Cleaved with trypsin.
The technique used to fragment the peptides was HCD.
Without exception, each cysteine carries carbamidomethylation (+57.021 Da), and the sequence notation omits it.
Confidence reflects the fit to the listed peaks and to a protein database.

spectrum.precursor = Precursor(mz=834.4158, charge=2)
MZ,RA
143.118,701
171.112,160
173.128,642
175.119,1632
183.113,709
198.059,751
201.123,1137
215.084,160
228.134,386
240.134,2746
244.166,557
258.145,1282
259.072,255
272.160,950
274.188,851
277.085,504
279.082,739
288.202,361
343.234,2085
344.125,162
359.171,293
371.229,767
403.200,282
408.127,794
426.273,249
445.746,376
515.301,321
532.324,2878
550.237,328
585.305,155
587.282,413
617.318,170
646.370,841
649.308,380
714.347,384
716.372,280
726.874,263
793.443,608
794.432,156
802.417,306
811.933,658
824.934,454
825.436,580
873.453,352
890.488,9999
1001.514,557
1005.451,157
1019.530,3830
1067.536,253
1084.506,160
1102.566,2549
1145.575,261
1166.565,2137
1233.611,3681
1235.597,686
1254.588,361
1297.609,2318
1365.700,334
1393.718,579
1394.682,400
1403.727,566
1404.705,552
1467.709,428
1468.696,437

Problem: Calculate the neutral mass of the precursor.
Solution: 1666.817 Da, where the mass equals 2 times (m/z − 1.00728).

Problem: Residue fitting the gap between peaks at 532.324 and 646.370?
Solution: The separation is 114.046, consistent with asparagine (N) at residue mass 114.043.

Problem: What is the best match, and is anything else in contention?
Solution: VTGIMM(+15.99)EPFNPFLR (99%)

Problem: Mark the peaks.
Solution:
175.12: y1
288.20: y2
532.32: y4
646.37: y5
793.44: y6
890.49: y7
445.75: y7^2
1019.53: y8
1166.57: y9
1297.61: y10
1467.71: y12
201.12: b2
258.15: b3
371.23: b4
649.31: b6
515.30: y4-17
873.45: y7-17
1001.51: y8-18
1102.57: y9-64
1233.61: y10-64
183.11: b2-18
240.13: b3-18
585.31: b6-64
714.35: b7-64
173.13: a2
343.23: a4
802.42: parent-64^2
143.12: GI-28 internal
171.11: GI internal
259.07: M(+15.99)E-18 internal
272.16: TGI internal
277.09: M(+15.99)E internal
279.08: MM(+15.99) internal
359.17: PFN internal
403.20: TGIM internal
408.13: MM(+15.99)E internal
716.37: PFNPFL internal

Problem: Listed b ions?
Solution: b2, b3, b4 and b6.

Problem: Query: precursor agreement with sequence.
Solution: A theoretical m/z of 834.4178 puts the error at -2.4 ppm.